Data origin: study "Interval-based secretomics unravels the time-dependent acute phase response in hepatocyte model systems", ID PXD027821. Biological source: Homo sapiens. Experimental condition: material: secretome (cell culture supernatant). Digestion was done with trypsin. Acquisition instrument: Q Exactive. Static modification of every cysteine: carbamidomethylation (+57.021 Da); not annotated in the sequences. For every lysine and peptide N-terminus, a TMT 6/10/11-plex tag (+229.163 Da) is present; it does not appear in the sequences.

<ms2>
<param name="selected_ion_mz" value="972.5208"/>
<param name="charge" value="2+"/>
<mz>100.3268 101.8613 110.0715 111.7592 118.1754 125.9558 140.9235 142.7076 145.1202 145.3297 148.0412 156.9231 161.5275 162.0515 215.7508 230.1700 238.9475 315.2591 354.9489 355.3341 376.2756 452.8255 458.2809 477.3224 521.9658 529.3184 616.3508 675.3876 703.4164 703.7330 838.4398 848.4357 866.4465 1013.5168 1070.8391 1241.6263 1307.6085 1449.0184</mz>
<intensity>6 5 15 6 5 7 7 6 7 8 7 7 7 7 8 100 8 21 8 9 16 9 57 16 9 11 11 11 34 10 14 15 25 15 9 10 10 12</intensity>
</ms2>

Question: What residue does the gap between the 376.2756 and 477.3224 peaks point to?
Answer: That is a gap of 101.0468, so it matches threonine (T) (residue mass 101.0477).

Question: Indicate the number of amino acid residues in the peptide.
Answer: Number of residues: 13.

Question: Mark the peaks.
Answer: 230.1700 [whole tag], 315.2591 [a1], 376.2756 [y1], 458.2809 [b2], 477.3224 [y2], 529.3184 [b3], 616.3508 [b4], 703.4164 [y4], 848.4357 [b6-H2O], 866.4465 [b6], 1013.5168 [b7], 1241.6263 [b9]

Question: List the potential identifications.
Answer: {"IDASSYFVEPETK": "99%"}

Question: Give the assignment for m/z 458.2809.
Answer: At m/z 458.2809 the ion is b2, which denotes the first 2 residues (ID), charge 1+.

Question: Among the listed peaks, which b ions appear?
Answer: b2, b3, b4, b6, b7 and b9.

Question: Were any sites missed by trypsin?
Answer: It has none.